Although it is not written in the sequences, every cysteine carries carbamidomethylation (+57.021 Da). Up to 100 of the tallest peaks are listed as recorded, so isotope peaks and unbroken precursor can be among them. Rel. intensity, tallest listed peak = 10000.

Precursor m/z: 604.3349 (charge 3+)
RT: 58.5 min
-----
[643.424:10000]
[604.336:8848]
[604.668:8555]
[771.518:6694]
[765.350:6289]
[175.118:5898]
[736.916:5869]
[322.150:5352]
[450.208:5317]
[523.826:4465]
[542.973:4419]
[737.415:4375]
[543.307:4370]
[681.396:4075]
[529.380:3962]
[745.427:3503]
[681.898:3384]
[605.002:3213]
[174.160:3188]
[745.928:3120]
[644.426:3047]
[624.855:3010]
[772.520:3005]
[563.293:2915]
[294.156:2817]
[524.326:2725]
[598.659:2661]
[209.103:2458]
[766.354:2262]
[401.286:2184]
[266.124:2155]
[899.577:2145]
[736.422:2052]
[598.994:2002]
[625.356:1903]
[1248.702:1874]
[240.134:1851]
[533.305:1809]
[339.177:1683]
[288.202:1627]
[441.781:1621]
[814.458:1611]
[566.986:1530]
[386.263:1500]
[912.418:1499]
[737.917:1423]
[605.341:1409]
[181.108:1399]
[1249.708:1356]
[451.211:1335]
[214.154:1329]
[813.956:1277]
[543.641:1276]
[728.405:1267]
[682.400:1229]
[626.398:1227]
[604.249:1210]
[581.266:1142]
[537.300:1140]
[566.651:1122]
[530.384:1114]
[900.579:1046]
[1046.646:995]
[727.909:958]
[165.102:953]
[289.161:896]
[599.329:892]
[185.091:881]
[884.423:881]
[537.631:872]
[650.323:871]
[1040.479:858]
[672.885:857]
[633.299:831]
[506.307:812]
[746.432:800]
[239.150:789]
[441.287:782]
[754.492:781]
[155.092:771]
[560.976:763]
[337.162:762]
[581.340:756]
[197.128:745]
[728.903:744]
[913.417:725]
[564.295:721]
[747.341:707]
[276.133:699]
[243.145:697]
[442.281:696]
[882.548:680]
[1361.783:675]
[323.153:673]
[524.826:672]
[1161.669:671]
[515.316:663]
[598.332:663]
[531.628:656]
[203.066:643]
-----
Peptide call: [+42.0106]-AAHQLSDFQKNKILR (99%)
Precursor error: -1.2 ppm | Bond coverage: 14 of 14 | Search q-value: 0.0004 | From protein: Calexcitin B (Q95P71) | Precursor neutral mass: 1809.983 Da
Assigned peaks:
- 643.424: y5
- 604.336: p 3+
- 604.668: p 3+ M+1
- 771.518: y6
- 765.350: b7
- 175.118: y1
- 736.916: y12-NH3 2+
- 322.150: b3
- 450.208: b4
- 523.826: y8 2+
- 542.973: y13 3+
- 737.415: y12-NH3 2+ M+1
- 543.307: y13 3+ M+1
- 681.396: y11 2+
- 529.380: y4
- 745.427: y12 2+
- 681.898: y11 2+ M+1
- 605.002: p 3+ M+2
- 745.928: y12 2+ M+1
- 644.426: y5 M+1
- 624.855: y10 2+
- 772.520: y6 M+1
- 563.293: b5
- 294.156: a3
- 524.326: y8 2+ M+1
- 598.659: p-NH3 3+
- 209.103: internal AH
- 766.354: b7 M+1
- 401.286: y3
- 266.124: internal HQ
- 899.577: y7
- 736.422: y12-H2O 2+
- 598.994: p-NH3 3+ M+1
- 625.356: y10 2+ M+1
- 1248.702: y10
- 288.202: y2
- 441.781: y7-NH3 2+
- 814.458: y13 2+ M+1
- 566.986: y14 3+ M+1
- 386.263: y6 2+
- 912.418: b8
- 737.917: y12-NH3 2+ M+2
- 605.341: p 3+ M+3
- 181.108: internal AH-CO
- 1249.708: y10 M+1
- 451.211: b4 M+1
- 813.956: y13 2+
- 543.641: y13 3+ M+2
- 682.400: y11 2+ M+2
- 626.398: y5-NH3
- 566.651: y14 3+
- 530.384: y4 M+1
- 900.579: y7 M+1
- 1046.646: y8
- 599.329: p-NH3 3+ M+2
- 185.091: b2
- 884.423: a8
- 650.323: b6
- 1040.479: b9
- 672.885: y11-NH3 2+
- 633.299: b6-NH3
- 746.432: y12 2+ M+2
- 754.492: y6-NH3
- 337.162: internal AHQ
- 581.340: y9 2+
- 913.417: b8 M+1
- 564.295: b5 M+1
- 747.341: b7-H2O
- 276.133: internal FQ
- 243.145: internal KN
- 442.281: y7-NH3 2+ M+1
- 882.548: y7-NH3
- 1361.783: y11
- 323.153: b3 M+1
- 524.826: y8 2+ M+2
- 1161.669: y9
- 515.316: y8-NH3 2+
- 598.332: p-H2O 3+
- 203.066: internal SD

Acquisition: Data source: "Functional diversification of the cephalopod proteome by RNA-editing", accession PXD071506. Species listed for the study: Homo sapiens and Doryteuthis pealeii. Protein digestion was performed with trypsin. How were the spectra acquired? On Orbitrap Exploris 480, using HCD.